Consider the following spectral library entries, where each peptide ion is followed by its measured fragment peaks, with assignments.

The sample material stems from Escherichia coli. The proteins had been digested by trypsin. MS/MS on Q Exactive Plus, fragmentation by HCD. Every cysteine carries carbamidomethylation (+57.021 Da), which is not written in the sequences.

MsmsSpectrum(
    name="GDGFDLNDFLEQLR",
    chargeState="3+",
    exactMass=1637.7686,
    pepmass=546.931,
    peaks={120.081: (999, "imm F"), 127.051: 167, 129.066: 21, 129.102: 34, 136.076: 75, 143.118: 28, 145.060: (33, "a2"), 145.697: 19, 147.113: 24, 157.133: 100, 158.093: (20, "y1-NH3"), 173.056: (129, "b2"), 175.119: (285, "y1"), 177.102: (95, "internal GF-CO"), 185.129: 78, 201.124: (149, "internal DL-CO"), 205.097: (32, "internal GF"), 215.139: (30, "internal LE-CO"), 229.118: (74, "internal DL"), 230.077: (85, "b3"), 233.167: 28, 235.109: (32, "internal FD-CO"), 243.134: (27, "internal LE"), 249.161: 21, 263.103: (26, "internal FD"), 271.176: (33, "y2-NH3"), 284.172: 19, 288.204: (103, "y2"), 302.190: 20, 320.123: (121, "internal DGF"), 331.140: 265, 343.163: (29, "internal DLN"), 349.151: (37, "a4"), 359.137: (26, "b4-H2O"), 371.193: (25, "internal LEQ"), 377.147: (38, "b4"), 404.185: 22, 405.224: 23, 416.262: (349, "y3"), 428.156: 25, 445.206: 21, 456.150: 20, 458.190: (37, "internal DLND"), 474.165: (79, "b5-H2O"), 492.174: (41, "b5"), 527.296: (97, "y4-H2O"), 542.233: 21, 545.305: (917, "y4"), 560.236: 22, 577.267: 27, 587.248: (41, "b6-H2O"), 601.347: 30, 605.257: (40, "b6"), 658.388: (639, "y5"), 681.379: 35, 722.382: 27, 799.290: 34, 805.455: (170, "y6"), 816.316: (35, "b8-H2O"), 817.302: (26, "b8-NH3"), 834.328: (98, "b8"), 920.485: (85, "y7"), 981.396: (26, "b9"), 1034.530: (97, "y8")}
)
Match probability: 0.99

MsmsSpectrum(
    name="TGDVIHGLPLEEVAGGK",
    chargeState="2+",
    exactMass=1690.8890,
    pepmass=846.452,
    peaks={120.080: 73, 129.102: (202, "y1-H2O"), 130.086: (45, "y1-NH3"), 136.075: 41, 147.017: 42, 147.113: (84, "y1"), 151.719: 52, 169.098: 51, 175.119: 101, 185.165: (182, "internal VI-CO"), 186.122: (54, "y2-H2O"), 187.108: (51, "y2-NH3"), 197.128: 195, 204.134: (93, "y2"), 213.160: (181, "internal VI"), 215.139: 45, 217.082: 53, 242.150: 64, 251.150: (66, "internal IH"), 261.156: (395, "y3"), 270.108: 59, 274.103: (475, "b3"), 276.167: 50, 303.214: 67, 308.172: (96, "internal IHG"), 327.166: 42, 332.193: (291, "y4"), 345.178: (283, "a4"), 355.163: (53, "b4-H2O"), 373.172: (404, "b4"), 375.237: 51, 397.250: 43, 429.232: 50, 431.260: (67, "y5"), 458.263: (69, "a5"), 486.257: (98, "b5"), 529.352: 75, 560.308: (81, "y6"), 595.321: (97, "y12-NH3^2"), 603.827: (309, "y12^2"), 623.314: (513, "b6"), 631.324: (93, "b12^2"), 660.374: (94, "y13^2"), 680.340: (245, "b7"), 689.343: (51, "y7"), 709.905: (74, "y14^2"), 744.402: 53, 765.423: (106, "a8"), 793.420: (486, "b8"), 837.436: (81, "parent-H2O^2"), 872.461: (252, "b9-H2O"), 899.482: (807, "y9"), 1058.568: 192, 1069.587: (999, "y11"), 1163.642: 70, 1206.649: (642, "y12"), 1221.549: 102, 1261.652: (96, "b12"), 1319.731: (76, "y13"), 1431.745: (98, "b14"), 1488.777: (64, "b15")}
)
Match probability: 0.99

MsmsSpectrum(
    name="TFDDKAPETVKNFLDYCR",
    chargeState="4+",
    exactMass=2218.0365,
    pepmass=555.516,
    peaks={155.081: 57, 155.117: 41, 157.133: 52, 158.094: (49, "y1-NH3"), 175.119: (127, "y1"), 176.107: 60, 177.101: 49, 183.148: 42, 185.127: 50, 185.164: 45, 187.143: 37, 197.128: 42, 199.107: (44, "internal PE-CO"), 199.180: 68, 201.124: (79, "internal TV"), 202.053: 86, 215.139: 90, 219.080: 180, 221.128: (999, "a2"), 226.118: 54, 227.102: (61, "internal PE"), 229.118: (39, "internal LD"), 234.123: 40, 243.133: 71, 244.129: (54, "internal DK"), 249.123: (109, "b2"), 315.166: (38, "internal DKA"), 318.148: 44, 323.134: 59, 328.150: (42, "internal PET"), 335.150: (62, "y2"), 412.182: 93, 430.193: (160, "internal DDKA"), 433.223: 41, 446.758: 45, 491.733: 87, 498.208: (236, "y3"), 498.270: 52, 523.292: 58, 533.769: 53, 546.774: 172, 558.267: (82, "y8^2"), 564.314: 84, 577.256: 44, 613.240: (430, "y4"), 657.648: (81, "y16^3"), 658.319: (102, "y10^2"), 663.383: 132, 678.307: (37, "b6"), 701.348: 55, 726.323: (181, "y5"), 762.366: (45, "y12-H2O^2"), 762.862: (47, "y12-NH3^2"), 771.374: (301, "y12^2"), 792.425: 205, 806.891: (106, "y13^2"), 856.396: 37, 867.463: 81, 873.388: (139, "y6"), 883.426: 37, 891.494: 353, 911.447: 52, 987.435: (251, "y7"), 1115.536: (104, "y8")}
)
Match probability: 0.99

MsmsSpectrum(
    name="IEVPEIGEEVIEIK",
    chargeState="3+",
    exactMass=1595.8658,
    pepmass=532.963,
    peaks={110.071: 120, 120.081: 497, 129.102: (323, "y1-H2O"), 130.049: 114, 130.086: (189, "y1-NH3"), 141.065: 141, 143.118: (63, "internal IG-CO"), 147.113: (420, "y1"), 157.133: 66, 159.076: (217, "internal GE-CO"), 169.133: (150, "internal VP-CO"), 170.044: 121, 171.112: (140, "internal IG"), 175.119: 121, 183.113: 59, 185.165: (310, "internal VI-CO"), 187.071: (515, "internal GE"), 197.128: (174, "internal VP"), 199.107: (139, "internal PE-CO"), 201.123: (151, "internal EV-CO"), 213.160: (208, "internal VI"), 215.139: (391, "a2"), 221.084: 176, 221.128: 750, 227.103: (805, "internal PE"), 229.118: (117, "internal EV"), 239.095: 116, 243.134: (999, "b2"), 249.123: 266, 259.092: (57, "internal EE"), 260.196: (600, "y2"), 272.171: 158, 316.115: (160, "internal GEE"), 326.171: (142, "internal EVP"), 340.186: (337, "internal PEI"), 342.202: (766, "b3"), 371.229: (281, "y3-H2O"), 389.240: (339, "y3"), 397.208: (104, "internal PEIG"), 439.254: (63, "b4"), 455.292: 62, 469.230: 146, 502.323: (617, "y4"), 517.258: 124, 565.310: 106, 568.297: (534, "b5"), 582.315: 115, 601.317: 59, 601.395: (477, "y5"), 631.344: 119, 655.293: (124, "internal PEIGEE"), 674.856: 140, 680.338: 172, 702.443: 194, 712.425: (110, "y6-H2O"), 718.369: 57, 730.435: (558, "y6"), 754.365: 60, 815.519: 273, 830.420: 63, 831.424: 163, 859.475: (193, "y7"), 916.499: (504, "y8"), 1029.578: (106, "y9")}
)
Match probability: 0.99

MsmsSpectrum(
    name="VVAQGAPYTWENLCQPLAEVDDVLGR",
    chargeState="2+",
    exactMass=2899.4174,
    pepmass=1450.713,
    peaks={199.143: (45, "b2"), 200.103: (45, "internal AQ"), 203.101: 24, 228.134: (65, "internal NL"), 232.140: (341, "y2"), 242.250: 30, 257.124: (39, "internal AQG"), 299.171: (106, "internal VAQ"), 299.204: 26, 311.169: 25, 327.202: 102, 328.161: (40, "internal AQGA"), 328.199: (33, "y3-NH3"), 344.160: (29, "internal PYT-H2O"), 345.224: (186, "y3"), 362.169: (30, "internal PYT"), 370.245: (28, "a4"), 377.987: 26, 382.208: 50, 398.240: (63, "b4"), 424.253: 29, 427.227: 200, 438.234: (160, "b5-NH3"), 444.293: (190, "y4"), 481.276: 116, 498.303: (38, "a6"), 500.213: 29, 509.274: (36, "b6-NH3"), 526.299: (179, "b6"), 559.318: (182, "y5"), 674.350: (205, "y6"), 677.292: (62, "internal PYTWE"), 773.419: (232, "y7"), 844.414: 37, 902.457: (259, "y8"), 904.431: 48, 945.919: 32, 973.493: (331, "y9"), 1073.548: (37, "b10"), 1179.068: (32, "y20-H2O^2"), 1183.631: (999, "y11"), 1188.066: (157, "y20^2"), 1192.522: 55, 1202.592: (38, "b11"), 1294.662: (153, "y12-NH3"), 1311.689: (270, "y12"), 1454.690: (34, "y13-NH3"), 1471.713: (347, "y13"), 1584.784: (135, "y14"), 1589.767: (35, "b14"), 1698.842: (340, "y15"), 1717.775: (54, "b15"), 1772.813: 33, 1827.885: (242, "y16"), 2013.961: (254, "y17"), 2115.002: (159, "y18"), 2375.140: (466, "y20"), 2376.111: 403, 2503.066: 41}
)
Match probability: 0.99

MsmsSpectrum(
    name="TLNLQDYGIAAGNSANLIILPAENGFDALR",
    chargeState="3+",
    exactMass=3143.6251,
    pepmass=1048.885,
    peaks={227.176: (20, "internal LI"), 228.135: (50, "internal LN"), 329.182: (95, "b3"), 341.218: (17, "internal LNL"), 359.240: (89, "y3"), 414.271: (16, "a4"), 442.266: (54, "b4"), 444.183: 14, 515.223: 22, 545.272: (126, "y10^2"), 553.301: (14, "b5-NH3"), 557.270: 45, 570.327: (43, "b5"), 586.260: 46, 601.813: (47, "y11^2"), 628.307: 40, 653.327: 16, 667.347: (14, "b6-H2O"), 670.352: 14, 678.359: (16, "y6"), 682.318: 16, 685.356: (46, "b6"), 699.344: 97, 724.355: 13, 756.364: 16, 792.400: (66, "y7"), 793.874: 18, 795.407: 16, 812.429: 22, 813.419: 15, 830.403: (20, "b7-H2O"), 831.394: (54, "b7-NH3"), 848.418: (37, "b7"), 850.416: 22, 850.925: 35, 858.937: 101, 859.436: 150, 869.449: 40, 888.421: (16, "b8-NH3"), 905.444: (41, "b8"), 908.487: 13, 921.444: (46, "y8"), 925.505: 18, 992.476: (34, "y9"), 1000.503: (14, "b9-H2O"), 1001.495: (62, "b9-NH3"), 1018.519: (87, "b9"), 1071.532: (19, "b10-H2O"), 1072.530: (58, "b10-NH3"), 1089.289: 13, 1089.533: (999, "y10"), 1092.551: 16, 1143.566: (13, "b11-NH3"), 1147.545: 44, 1160.597: (39, "b11"), 1202.616: (289, "y11"), 1258.590: 14, 1275.586: 17, 1315.698: (317, "y12"), 1388.644: 17, 1428.780: (95, "y13"), 1430.784: 20, 1656.899: 16, 1717.833: 15}
)
Match probability: 0.99